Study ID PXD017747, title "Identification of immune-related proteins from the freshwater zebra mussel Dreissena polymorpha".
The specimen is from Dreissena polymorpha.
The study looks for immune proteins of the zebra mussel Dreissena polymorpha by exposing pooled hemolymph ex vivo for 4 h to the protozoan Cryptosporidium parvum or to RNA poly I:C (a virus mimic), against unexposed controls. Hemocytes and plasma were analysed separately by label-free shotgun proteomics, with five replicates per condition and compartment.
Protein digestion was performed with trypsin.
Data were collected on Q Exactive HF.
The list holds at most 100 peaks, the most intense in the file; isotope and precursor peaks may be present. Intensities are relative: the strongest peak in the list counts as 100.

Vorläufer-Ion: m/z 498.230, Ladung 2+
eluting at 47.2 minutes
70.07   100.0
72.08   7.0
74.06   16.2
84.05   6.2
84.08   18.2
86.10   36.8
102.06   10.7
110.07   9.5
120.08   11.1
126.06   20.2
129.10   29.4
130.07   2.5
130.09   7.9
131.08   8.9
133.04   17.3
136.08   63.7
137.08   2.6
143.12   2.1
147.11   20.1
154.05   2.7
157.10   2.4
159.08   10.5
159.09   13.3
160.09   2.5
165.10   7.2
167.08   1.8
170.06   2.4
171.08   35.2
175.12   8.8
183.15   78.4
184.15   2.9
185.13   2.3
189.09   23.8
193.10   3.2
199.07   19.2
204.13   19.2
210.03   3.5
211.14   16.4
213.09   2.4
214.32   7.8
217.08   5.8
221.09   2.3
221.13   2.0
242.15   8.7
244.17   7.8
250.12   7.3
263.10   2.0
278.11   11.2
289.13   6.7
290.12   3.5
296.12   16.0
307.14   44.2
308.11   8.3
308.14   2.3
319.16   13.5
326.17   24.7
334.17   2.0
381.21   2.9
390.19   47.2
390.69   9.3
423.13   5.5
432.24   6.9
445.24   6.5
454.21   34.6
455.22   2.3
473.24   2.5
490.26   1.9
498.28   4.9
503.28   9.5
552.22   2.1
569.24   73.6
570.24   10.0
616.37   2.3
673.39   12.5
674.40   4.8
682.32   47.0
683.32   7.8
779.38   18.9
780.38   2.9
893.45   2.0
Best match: ESPIDFC[+57.0215]K
Reliability: confident
Alternative assignments: none
PTMs: carbamidomethylation on C7
Elemental formula: C43H66N10O15S
Share of listed intensity explained: 68%
From protein: Sushi, von Willebrand factor type A, EGF and pentraxin domain-containing protein 1 (DPMN_082738, A0A9D3Y9T2)
Position in protein: 1587-1594
Taxon: Dreissena polymorpha
Neutral mass: 994.445 Da
Explained peaks:
70.07  Imm-P
183.15  int PI-CO
569.24  y4
390.19  y6++
682.32  y5
307.14  y2
86.10  Imm-L/I
454.21  y3
129.10  y1-H2O
326.17  int PID
189.09  a2
147.11  y1
199.07  b2-H2O
779.38  y6
84.08  Imm-K-NH3
133.04  Imm-C(cam)
211.14  int PI
296.12  b3-H2O
120.08  Imm-F
102.06  a1
570.24  y4 isotope
390.69  y6++ isotope
308.11  int FC[+57.0215]
130.09  y1-NH3
683.32  y5 isotope
289.13  y2-H2O
84.05  Imm-E-H2O
217.08  b2
423.13  int DFC[+57.0215]
290.12  y2-NH3
184.15  int PI-CO isotope
780.38  y6 isotope
473.24  int PIDF
455.22  y3 isotope
263.10  int DF